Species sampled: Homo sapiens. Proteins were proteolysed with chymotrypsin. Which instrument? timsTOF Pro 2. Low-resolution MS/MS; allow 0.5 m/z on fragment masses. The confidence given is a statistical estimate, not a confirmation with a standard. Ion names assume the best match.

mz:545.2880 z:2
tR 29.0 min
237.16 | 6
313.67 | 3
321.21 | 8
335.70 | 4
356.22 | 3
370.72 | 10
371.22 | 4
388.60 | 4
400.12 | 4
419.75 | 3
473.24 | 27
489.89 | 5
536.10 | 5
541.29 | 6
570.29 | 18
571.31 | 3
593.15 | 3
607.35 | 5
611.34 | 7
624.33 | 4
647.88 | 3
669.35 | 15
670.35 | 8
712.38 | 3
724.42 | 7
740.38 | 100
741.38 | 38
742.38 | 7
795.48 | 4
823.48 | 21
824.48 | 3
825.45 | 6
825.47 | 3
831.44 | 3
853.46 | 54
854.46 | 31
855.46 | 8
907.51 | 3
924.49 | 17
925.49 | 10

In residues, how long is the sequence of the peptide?
A total of 10 residues.

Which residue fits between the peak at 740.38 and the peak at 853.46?
Delta = 113.08; match: leucine or isoleucine (L/I) (residue mass 113.08).

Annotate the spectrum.
  237.16 y2
  370.72 b7 2+
  473.24 b4
  570.29 b5
  571.31 b5 isotope
  669.35 b6
  670.35 b6 isotope
  712.38 a7
  740.38 b7
  741.38 b7 isotope
  825.45 a8
  853.46 b8
  854.46 b8 isotope
  907.51 b9-NH3
  924.49 b9
  925.49 b9 isotope

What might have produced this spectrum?
RSNDPVAIAF (99%)

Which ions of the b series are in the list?
b4, b5, b6, b7, b8 and b9.

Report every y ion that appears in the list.
y2.

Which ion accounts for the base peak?
The signal at m/z 740.38 corresponds to b7, namely the first 7 residues (RSNDPVA), charge 1+.

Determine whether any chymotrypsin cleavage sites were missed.
None.